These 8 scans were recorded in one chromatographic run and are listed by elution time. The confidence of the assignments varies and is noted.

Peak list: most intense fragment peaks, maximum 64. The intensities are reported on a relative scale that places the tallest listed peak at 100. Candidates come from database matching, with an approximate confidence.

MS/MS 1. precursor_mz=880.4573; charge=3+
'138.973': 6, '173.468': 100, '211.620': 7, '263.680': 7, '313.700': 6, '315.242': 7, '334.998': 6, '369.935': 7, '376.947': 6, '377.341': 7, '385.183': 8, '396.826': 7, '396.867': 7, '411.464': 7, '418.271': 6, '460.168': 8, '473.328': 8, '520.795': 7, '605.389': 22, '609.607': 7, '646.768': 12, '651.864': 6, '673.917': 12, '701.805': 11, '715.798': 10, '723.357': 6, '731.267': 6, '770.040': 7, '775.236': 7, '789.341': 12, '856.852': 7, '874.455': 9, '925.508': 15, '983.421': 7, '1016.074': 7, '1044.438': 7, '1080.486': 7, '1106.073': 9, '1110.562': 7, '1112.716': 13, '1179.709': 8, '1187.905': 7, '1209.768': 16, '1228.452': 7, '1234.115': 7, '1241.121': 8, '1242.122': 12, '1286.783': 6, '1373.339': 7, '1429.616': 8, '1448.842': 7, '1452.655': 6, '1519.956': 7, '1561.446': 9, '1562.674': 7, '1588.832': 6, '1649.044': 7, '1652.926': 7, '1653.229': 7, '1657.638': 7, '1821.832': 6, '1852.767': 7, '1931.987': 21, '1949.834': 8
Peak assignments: 473.328: y2 +PK(tmt), 1112.716: y6, 1209.768: y7 +P, 605.389: y7++, 673.917: y8++ +H, 925.508: y13++, 789.341: b5, 983.421: b7 +GH, 646.768: b10++ +GHD, 874.455: parent-NH3+++
Potential peptides: {"(tmt)-AEEDDGHGHDHPPGQK(tmt)PK(tmt) as its M+1 isotope": "90%"}
Bonds covered: 6 of 17
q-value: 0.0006

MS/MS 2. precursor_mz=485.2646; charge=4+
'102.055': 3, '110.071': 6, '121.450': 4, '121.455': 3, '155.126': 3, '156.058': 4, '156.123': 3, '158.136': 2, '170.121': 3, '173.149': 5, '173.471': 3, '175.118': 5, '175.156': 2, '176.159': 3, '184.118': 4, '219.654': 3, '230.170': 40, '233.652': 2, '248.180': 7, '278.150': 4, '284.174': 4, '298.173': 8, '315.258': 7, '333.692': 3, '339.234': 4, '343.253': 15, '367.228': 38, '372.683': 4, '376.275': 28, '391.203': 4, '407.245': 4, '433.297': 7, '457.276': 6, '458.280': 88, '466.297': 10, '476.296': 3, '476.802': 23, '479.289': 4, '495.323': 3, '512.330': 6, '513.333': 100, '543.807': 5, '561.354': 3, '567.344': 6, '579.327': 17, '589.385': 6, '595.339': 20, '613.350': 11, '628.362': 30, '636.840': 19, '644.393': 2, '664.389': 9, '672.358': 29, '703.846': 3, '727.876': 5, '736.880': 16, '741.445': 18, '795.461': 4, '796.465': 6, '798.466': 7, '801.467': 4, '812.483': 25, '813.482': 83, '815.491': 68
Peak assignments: 376.275: y1 +K(tmt), 801.467: y5, 479.289: y6++ +R, 543.807: y7++ +E, 579.327: y8++ +A, 636.840: y9++ +D, 672.358: y10++ +A, 736.880: y11++ +E, 367.228: b1 +(tmt)-H, 184.118: b1++, 466.297: b2 +V, 233.652: b2++, 595.339: b3 +E, 298.173: b3++, 333.692: b4++ +A, 391.203: b5++ +D, 703.846: b10++, 727.876: y11-H2O++, 339.234: a1, 567.344: a3, 102.055: E immonium, 110.071: H immonium, 230.170: tag ion
Potential peptides: {"(tmt)-HVEADAERPD(cam)GVK(tmt)": "45%"}

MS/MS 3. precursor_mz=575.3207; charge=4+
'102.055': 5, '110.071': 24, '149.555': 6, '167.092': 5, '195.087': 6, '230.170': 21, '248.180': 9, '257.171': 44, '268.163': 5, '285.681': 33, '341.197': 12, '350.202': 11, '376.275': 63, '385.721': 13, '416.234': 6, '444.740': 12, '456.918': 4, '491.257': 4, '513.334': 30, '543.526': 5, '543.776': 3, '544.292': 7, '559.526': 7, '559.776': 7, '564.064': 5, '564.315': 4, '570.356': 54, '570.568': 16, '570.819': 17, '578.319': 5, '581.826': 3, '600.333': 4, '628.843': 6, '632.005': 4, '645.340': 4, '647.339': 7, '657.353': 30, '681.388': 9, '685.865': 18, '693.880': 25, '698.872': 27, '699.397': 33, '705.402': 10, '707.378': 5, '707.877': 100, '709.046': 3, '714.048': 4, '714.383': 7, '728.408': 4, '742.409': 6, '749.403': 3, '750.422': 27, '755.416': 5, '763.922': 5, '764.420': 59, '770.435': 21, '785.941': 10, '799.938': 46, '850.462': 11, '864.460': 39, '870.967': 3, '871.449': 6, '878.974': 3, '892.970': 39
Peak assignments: 376.275: y1 +K(tmt), 513.334: y2 +H, 257.171: y2++, 570.356: y3 +G, 285.681: y3++, 699.397: y4 +E, 350.202: y4++, 770.435: y5 +A, 385.721: y5++, 600.333: y10++, 705.402: y12++ +PL, 416.234: b2 +(tmt)-GE, 544.292: b4 +GA, 645.340: b5 +T, 444.740: b7++ +SR, 578.319: b10++ +PLG, 628.843: b11++ +T, 657.353: b12++ +G, 707.877: b13++ +T, 764.420: b14++ +L, 799.938: b15++ +A, 864.460: b16++ +E, 892.970: b17++ +G, 681.388: y4-H2O, 341.197: y4-H2O++, 871.449: b7-NH3, 698.872: b13-H2O++, 755.416: b14-H2O++, 570.568: parent-H2O++++, 570.819: parent-NH3++++, 167.092: internal-GH-CO, 195.087: internal-GH, 268.163: internal-PLG, 102.055: E immonium, 110.071: H immonium, 230.170: tag ion
Potential peptides: {"(tmt)-GEGATSRPLGTGTLAEGHK(tmt) as its M+1 isotope": "99%"}
Bonds covered: 14 of 18
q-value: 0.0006

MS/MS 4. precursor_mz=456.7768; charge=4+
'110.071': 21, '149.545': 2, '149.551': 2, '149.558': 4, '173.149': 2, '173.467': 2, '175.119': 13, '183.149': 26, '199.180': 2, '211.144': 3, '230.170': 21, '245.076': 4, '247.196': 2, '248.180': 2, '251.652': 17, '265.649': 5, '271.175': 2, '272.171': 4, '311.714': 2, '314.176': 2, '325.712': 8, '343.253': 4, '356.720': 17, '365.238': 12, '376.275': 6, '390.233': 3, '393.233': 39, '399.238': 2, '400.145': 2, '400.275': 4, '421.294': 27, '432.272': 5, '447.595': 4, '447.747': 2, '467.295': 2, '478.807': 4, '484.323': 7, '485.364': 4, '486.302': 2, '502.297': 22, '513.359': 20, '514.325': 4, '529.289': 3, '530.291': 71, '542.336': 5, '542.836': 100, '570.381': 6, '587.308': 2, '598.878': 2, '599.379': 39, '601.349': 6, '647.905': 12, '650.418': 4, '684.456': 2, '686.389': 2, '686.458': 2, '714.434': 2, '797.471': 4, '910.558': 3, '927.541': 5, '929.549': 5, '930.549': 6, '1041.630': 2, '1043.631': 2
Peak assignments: 175.119: y1 +R, 484.323: y4 +PVI, 421.294: y5++ +K(tmt), 478.807: y6++ +D, 514.325: y7++ +A, 542.836: y8++ +G, 599.379: y9++ +I, 647.905: y10++ +P, 432.272: y10+++, 393.233: b1 +(tmt)-Y, 530.291: b2 +H, 265.649: b2++, 314.176: b3++ +P, 447.595: b8+++, 271.175: y2-NH3, 467.295: y4-NH3, 365.238: a1, 502.297: a2, 183.149: internal-PI-CO, 211.144: internal-PI, 601.349: internal-GADK(tmt), 110.071: H immonium, 230.170: tag ion
Potential peptides: {"(tmt)-YHPIGADK(tmt)PVIR": "99%"}
Bonds covered: 9 of 11
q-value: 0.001

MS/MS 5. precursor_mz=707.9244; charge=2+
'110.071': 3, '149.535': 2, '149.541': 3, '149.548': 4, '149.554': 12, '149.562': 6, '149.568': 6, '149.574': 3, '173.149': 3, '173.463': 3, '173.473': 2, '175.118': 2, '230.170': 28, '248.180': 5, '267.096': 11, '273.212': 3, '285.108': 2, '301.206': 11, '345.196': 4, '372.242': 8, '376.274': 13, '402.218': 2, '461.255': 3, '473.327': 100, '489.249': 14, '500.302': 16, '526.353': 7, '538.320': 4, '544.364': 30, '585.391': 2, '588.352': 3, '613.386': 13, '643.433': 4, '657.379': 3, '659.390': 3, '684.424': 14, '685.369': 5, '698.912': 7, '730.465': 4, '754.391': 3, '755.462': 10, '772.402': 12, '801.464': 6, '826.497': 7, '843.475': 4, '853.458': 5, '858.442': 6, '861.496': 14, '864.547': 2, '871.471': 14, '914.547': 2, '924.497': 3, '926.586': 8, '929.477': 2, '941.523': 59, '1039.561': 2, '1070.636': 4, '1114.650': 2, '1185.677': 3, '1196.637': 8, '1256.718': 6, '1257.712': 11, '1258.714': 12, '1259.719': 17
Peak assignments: 376.274: y1 +K(tmt), 473.327: y2 +P, 588.352: y3 +D, 659.390: y4 +A, 801.464: y6 +AA, 914.547: y7 +L, 301.206: b1 +(tmt)-A, 372.242: b2 +A, 500.302: b3 +Q, 613.386: b4 +L, 684.424: b5 +A, 755.462: b6 +A, 826.497: b7 +A, 941.523: b8 +D, 924.497: b8-NH3, 273.212: a1, 585.391: a4, 698.912: parent-NH3++, 230.170: tag ion
Potential peptides: {"(tmt)-AAQLAAADPK(tmt) as its M+1 isotope": "99%"}
Bonds covered: 9 of 9
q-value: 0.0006

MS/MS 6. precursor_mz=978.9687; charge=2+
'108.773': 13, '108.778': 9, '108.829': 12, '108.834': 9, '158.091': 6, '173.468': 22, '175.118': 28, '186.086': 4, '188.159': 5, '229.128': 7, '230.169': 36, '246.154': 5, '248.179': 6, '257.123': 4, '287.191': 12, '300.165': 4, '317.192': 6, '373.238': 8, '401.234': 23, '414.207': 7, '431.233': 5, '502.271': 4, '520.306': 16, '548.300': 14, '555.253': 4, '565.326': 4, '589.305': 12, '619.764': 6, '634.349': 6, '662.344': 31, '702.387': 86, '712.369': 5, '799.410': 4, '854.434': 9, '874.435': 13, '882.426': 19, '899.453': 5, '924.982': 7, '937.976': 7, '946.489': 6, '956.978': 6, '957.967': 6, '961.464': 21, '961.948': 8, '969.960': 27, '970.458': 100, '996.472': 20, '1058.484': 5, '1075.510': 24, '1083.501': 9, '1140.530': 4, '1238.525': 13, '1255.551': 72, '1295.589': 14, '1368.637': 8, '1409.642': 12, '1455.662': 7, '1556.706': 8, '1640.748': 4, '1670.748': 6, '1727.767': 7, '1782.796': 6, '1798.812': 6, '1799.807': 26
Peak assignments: no assignments
Potential peptides: no confident match

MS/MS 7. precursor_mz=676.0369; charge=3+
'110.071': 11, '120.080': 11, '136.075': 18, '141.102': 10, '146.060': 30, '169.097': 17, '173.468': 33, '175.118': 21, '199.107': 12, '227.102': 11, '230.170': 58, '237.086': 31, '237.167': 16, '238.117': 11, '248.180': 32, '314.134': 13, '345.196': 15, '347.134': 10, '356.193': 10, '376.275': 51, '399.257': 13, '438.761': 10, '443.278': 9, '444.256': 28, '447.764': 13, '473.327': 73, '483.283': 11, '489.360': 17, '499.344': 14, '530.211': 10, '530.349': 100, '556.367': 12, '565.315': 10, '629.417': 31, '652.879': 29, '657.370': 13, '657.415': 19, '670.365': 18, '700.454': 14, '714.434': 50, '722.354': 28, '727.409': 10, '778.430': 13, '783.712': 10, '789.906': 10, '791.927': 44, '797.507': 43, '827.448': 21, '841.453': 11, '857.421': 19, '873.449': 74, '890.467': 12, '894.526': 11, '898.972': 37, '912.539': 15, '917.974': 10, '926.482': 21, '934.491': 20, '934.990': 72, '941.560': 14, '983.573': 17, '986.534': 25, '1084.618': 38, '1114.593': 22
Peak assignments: 175.118: y1 +R, 444.256: y4 +APT, 652.879: y9++, 841.453: y12++ +VYD, 345.196: b1 +(tmt)-D, 722.354: b4 +VYD, 791.927: b9++, 827.448: b10++ +A, 356.193: y3-NH3, 917.974: b12-NH3++, 670.365: parent-NH3+++, 120.080: F immonium, 136.075: Y immonium, 230.170: tag ion
Potential peptides: {"(tmt)-DVYDK(tmt)FGLE(cam)APTR": "30%"}

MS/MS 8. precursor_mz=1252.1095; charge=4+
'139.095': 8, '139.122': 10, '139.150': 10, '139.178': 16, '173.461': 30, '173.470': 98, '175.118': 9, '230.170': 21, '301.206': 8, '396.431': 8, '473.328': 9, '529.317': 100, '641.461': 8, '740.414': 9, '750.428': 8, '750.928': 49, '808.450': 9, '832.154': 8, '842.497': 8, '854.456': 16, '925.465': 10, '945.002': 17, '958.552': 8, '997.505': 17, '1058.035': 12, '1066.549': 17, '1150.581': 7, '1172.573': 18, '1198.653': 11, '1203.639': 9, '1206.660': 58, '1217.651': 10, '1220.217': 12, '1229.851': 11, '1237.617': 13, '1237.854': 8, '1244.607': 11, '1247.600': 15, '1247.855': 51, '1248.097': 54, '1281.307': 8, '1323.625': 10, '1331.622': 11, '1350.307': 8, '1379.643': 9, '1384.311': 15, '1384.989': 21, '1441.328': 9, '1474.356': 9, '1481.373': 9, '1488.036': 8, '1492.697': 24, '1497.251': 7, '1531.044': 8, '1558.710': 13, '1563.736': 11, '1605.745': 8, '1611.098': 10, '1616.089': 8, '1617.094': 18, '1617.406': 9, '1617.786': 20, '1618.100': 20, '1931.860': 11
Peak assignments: 175.118: y1 +R, 750.928: y11++, 808.450: y12++ +D, 945.002: y14++ +C(cam)I, 1066.549: y16++ +QD, 1172.573: y18++ +PD, 997.505: y21+++ +K(tmt)C(cam)E, 1617.786: y23++ +ED, 1384.311: y32+++, 1492.697: y35+++ +PNN, 1531.044: y36+++ +D, 301.206: b1 +(tmt)-A, 529.317: b3 +LD, 740.414: b5 +PN, 854.456: b6 +N, 1379.643: b21++, 1558.710: b24++ +DQD, 1058.035: y16-NH3++, 1323.625: b11-NH3, 1247.600: parent-NH3++++, 230.170: tag ion, 1247.855: parent-NH3++++ iso1, 1248.097: parent-NH3++++ iso2
Potential peptides: {"(tmt)-ALDPNNPSSSQQSSQEDK(tmt)C(cam)EPDQDC(cam)IDAIK(tmt)ENEAVIER as its M+1 isotope": "90%"}
Bonds covered: 14 of 37
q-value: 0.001

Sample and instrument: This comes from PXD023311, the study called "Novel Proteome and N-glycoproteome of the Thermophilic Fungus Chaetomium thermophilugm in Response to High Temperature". Sample source (organism): Thermochaetoides thermophila. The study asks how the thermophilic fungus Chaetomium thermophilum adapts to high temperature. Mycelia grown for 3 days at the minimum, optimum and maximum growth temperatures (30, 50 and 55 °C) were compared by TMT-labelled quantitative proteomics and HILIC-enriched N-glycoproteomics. Sample conditions: strain: CGMCC 3.17990; material: mycelium; medium: CCM medium; time: 3 days growth; temperature: 30, 50 and 55 °C mixed in one TMT set; fraction: 2. Digestion protease: trypsin. The spectra come from Q Exactive Plus, and fragmentation was by HCD.